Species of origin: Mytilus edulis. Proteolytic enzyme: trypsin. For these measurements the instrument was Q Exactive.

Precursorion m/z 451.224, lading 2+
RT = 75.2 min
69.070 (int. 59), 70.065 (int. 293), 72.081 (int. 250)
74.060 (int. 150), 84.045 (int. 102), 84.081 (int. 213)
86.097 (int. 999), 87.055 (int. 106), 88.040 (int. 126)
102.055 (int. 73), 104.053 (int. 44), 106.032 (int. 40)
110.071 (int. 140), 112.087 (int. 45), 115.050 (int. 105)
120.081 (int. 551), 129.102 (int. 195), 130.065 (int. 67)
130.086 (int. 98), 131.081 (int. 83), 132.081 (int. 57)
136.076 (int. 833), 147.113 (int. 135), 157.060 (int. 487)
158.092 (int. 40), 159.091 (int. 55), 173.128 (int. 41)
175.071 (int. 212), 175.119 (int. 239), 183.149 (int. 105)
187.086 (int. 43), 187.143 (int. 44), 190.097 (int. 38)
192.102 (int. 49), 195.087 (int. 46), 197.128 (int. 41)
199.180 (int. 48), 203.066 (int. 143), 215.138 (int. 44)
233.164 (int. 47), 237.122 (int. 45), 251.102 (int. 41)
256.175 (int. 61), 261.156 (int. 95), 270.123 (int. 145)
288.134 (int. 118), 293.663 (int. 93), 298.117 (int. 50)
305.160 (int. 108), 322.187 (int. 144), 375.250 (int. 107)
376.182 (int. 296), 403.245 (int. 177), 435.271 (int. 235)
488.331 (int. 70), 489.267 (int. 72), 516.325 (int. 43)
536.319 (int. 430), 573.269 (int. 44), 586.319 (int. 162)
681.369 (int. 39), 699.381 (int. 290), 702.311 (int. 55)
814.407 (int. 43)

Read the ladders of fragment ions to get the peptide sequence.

For precursor m/z 451.224 and charge 2+: neutral mass 900.433 Da.

y ladder as read from the C-terminus, with water plus a proton (19.018) as the base:
y1 175.119: +156.101 = R
y2 322.187: +147.068 = F
y3 435.271: +113.084 = L/I
y4 536.319: +101.048 = T
y5 699.381: +163.062 = Y
y6 814.407: +115.026 = D
MH+ minus the last y ion: 87.03 = S

SDYTLFR matches; calculated mass 900.434 Da. Note that the steps do not separate L from I.

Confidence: 0.99
Peak labels: [(175.119, "y1"), (322.187, "y2"), (435.271, "y3"), (536.319, "y4"), (699.381, "y5"), (814.407, "y6"), (203.066, "b2"), (158.092, "y1-NH3"), (305.160, "y2-NH3"), (681.369, "y5-H2O"), (175.071, "a2"), (187.143, "int TL-CO"), (197.128, "int TL-H2O"), (215.138, "int TL"), (74.060, "imm T"), (86.097, "imm L/I"), (88.040, "imm D"), (112.087, "imm R-NH3"), (120.081, "imm F"), (136.076, "imm Y")]